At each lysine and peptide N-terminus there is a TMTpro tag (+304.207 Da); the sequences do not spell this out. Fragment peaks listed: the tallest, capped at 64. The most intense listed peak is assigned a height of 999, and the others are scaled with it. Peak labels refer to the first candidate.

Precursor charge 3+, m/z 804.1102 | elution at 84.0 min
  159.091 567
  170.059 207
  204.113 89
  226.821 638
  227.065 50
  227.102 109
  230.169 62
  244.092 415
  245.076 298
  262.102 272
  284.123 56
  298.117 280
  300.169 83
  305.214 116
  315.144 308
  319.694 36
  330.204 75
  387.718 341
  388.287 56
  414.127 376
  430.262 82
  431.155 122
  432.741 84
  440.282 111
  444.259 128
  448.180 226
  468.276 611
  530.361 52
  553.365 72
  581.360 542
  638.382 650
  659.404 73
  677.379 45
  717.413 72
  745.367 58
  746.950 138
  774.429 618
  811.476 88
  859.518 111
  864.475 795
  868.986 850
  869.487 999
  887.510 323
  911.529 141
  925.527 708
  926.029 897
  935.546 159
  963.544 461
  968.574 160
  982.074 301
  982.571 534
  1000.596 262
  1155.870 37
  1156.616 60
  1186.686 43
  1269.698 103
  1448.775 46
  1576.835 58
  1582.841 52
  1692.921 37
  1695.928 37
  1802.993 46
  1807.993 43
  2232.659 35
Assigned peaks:
159.091 W immonium
227.102 PE internal
244.092 y2-H2O
245.076 y2-NH3
262.102 y2
284.123 GPE internal
300.169 IW internal
305.214 tag ion
315.144 WQ internal
431.155 y3-NH3
440.282 a1
448.180 y3
468.276 b1
530.361 PK internal
553.365 a2
581.360 b2
638.382 b3
659.404 PKE internal
677.379 KED internal
746.950 b8^2
774.429 PKED internal
811.476 b9^2
864.475 b5
868.986 b10^2
869.487 b10^2 iso1
887.510 PKEDL internal
925.527 b11^2
926.029 b11^2 iso1
935.546 a6
963.544 b6
982.074 b12^2
982.571 b12^2 iso1
1000.596 PKEDLI internal
Proposed peptide: YIGPEVPKEDLIWQD (probable) / YLGPEVPKEDLIWQD (outside chance)
Chemical formula: C100[13C]14H174N20[15N]4O32 | Theoretical neutral mass: 2409.3077 Da | Matched intensity: 77% | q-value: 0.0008

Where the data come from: Cleavage enzyme: trypsin. The instrument used was Orbitrap Fusion Lumos.